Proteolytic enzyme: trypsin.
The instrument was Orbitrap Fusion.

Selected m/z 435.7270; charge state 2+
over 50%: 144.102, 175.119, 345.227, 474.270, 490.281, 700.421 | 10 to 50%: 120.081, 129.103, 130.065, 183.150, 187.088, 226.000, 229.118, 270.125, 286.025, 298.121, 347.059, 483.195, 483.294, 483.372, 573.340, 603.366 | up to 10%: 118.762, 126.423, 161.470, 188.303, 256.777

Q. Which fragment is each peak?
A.
175.119 → y1
345.227 → y3
474.270 → y4
573.340 → y5
298.121 → b2
270.125 → a2
229.118 → internal VE

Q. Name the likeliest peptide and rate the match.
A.
1) [Gln->pyro-Glu]-QWVEGLR	99%